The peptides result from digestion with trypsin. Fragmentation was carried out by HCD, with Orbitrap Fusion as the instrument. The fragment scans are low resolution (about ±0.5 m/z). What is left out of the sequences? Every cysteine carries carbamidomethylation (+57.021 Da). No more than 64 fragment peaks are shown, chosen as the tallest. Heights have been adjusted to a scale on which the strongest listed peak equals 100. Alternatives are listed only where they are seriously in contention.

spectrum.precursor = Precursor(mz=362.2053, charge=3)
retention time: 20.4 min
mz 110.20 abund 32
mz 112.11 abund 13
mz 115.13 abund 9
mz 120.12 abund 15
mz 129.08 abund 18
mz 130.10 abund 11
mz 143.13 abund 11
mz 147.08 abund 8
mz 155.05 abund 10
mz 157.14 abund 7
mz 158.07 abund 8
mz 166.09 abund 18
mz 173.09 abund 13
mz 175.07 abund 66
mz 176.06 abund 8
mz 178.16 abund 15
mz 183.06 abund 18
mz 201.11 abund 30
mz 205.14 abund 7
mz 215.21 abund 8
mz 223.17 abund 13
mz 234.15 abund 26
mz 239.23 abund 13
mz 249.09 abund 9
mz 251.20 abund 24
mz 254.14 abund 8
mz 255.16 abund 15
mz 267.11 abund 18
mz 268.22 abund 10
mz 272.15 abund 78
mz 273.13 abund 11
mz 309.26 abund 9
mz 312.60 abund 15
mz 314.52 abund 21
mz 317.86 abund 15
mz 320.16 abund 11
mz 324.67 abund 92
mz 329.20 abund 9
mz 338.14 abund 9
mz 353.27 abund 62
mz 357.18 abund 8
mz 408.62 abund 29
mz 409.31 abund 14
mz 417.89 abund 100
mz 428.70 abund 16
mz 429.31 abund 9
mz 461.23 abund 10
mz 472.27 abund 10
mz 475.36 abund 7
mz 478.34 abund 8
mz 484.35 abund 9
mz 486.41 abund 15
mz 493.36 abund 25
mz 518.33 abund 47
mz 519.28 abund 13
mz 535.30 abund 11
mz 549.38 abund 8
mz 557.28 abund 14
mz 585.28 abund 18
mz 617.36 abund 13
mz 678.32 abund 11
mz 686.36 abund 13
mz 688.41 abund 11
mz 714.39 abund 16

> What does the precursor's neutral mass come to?
1083.594 Da. Working: subtract the proton mass 1.00728 from the m/z, then multiply by 3.

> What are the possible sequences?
{"LHEAVGFRR": 0.99}

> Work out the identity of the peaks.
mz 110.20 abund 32 imm(H)
mz 112.11 abund 13 none
mz 115.13 abund 9 none
mz 120.12 abund 15 imm(F)
mz 129.08 abund 18 none
mz 130.10 abund 11 none
mz 143.13 abund 11 none
mz 147.08 abund 8 none
mz 155.05 abund 10 none
mz 157.14 abund 7 y1-H2O
mz 158.07 abund 8 none
mz 166.09 abund 18 none
mz 173.09 abund 13 none
mz 175.07 abund 66 y1
mz 176.06 abund 8 none
mz 178.16 abund 15 none
mz 183.06 abund 18 none
mz 201.11 abund 30 none
mz 205.14 abund 7 none
mz 215.21 abund 8 none
mz 223.17 abund 13 a2
mz 234.15 abund 26 none
mz 239.23 abund 13 none
mz 249.09 abund 9 none
mz 251.20 abund 24 b2
mz 254.14 abund 8 none
mz 255.16 abund 15 none
mz 267.11 abund 18 none
mz 268.22 abund 10 none
mz 272.15 abund 78 none
mz 273.13 abund 11 none
mz 309.26 abund 9 none
mz 312.60 abund 15 none
mz 314.52 abund 21 none
mz 317.86 abund 15 y5 2+
mz 320.16 abund 11 none
mz 324.67 abund 92 y8 3+
mz 329.20 abund 9 none
mz 338.14 abund 9 none
mz 353.27 abund 62 y6 2+
mz 357.18 abund 8 none
mz 408.62 abund 29 none
mz 409.31 abund 14 none
mz 417.89 abund 100 y7 2+
mz 428.70 abund 16 none
mz 429.31 abund 9 none
mz 461.23 abund 10 none
mz 472.27 abund 10 none
mz 475.36 abund 7 none
mz 478.34 abund 8 y3
mz 484.35 abund 9 none
mz 486.41 abund 15 y8 2+
mz 493.36 abund 25 none
mz 518.33 abund 47 none
mz 519.28 abund 13 none
mz 535.30 abund 11 y4
mz 549.38 abund 8 none
mz 557.28 abund 14 none
mz 585.28 abund 18 none
mz 617.36 abund 13 none
mz 678.32 abund 11 none
mz 686.36 abund 13 none
mz 688.41 abund 11 none
mz 714.39 abund 16 none